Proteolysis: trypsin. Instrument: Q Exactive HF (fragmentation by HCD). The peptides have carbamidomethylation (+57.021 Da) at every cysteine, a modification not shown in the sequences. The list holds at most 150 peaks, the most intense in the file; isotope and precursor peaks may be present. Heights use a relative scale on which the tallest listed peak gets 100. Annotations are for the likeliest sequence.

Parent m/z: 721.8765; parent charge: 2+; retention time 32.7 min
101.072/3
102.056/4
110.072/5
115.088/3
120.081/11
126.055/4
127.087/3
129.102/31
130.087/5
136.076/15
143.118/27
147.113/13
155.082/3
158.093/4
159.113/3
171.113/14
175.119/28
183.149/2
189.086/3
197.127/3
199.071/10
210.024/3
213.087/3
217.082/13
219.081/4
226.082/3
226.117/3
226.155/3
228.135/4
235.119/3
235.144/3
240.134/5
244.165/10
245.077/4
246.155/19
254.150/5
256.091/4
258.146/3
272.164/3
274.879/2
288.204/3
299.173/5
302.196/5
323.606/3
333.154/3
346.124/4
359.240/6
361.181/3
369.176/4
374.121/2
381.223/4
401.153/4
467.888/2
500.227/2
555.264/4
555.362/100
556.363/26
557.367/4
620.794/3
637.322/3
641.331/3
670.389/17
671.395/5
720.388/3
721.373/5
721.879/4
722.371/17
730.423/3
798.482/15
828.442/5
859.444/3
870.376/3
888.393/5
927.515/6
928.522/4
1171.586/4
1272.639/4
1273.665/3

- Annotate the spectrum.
  102.056 (E immonium) | 143.118 (a2) | 158.093 (y1-NH3) | 171.113 (b2) | 175.119 (y1) | 189.086 (TD-CO internal) | 197.127 (PV internal) | 199.071 (TD-H2O internal) | 213.087 (DP internal) | 217.082 (TD internal) | 240.134 (EK-H2O internal) | 244.165 (a3) | 245.077 (DE internal) | 254.150 (b3-H2O) | 258.146 (EK internal) | 272.164 (b3) | 288.204 (y2) | 346.124 (TDE internal) | 359.240 (y3) | 369.176 (b4-H2O) | 374.121 (DEE internal) | 555.362 (y5) | 556.363 (y5 isotope) | 557.367 (y5 2nd isotope) | 670.389 (y6) | 671.395 (y6 isotope) | 721.879 (precursor++) | 798.482 (y7) | 870.376 (b8-H2O) | 888.393 (b8) | 927.515 (y8) | 928.522 (y8 isotope) | 1171.586 (y10) | 1272.639 (y11)

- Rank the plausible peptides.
  GLTDEEKDPVALR
Est. probability: 99%

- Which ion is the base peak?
  Ion: y5. m/z: 555.362. Corresponds to the last 5 residues (PVALR), charge 1+.

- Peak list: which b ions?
  b2, b3 and b8.

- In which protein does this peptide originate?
  Urea transporter (PHATRDRAFT_20424, B7FZW5), residues 577 to 589.

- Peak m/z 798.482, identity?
  It is y7 at m/z 798.482: the last 7 residues (KDPVALR), charge 1+.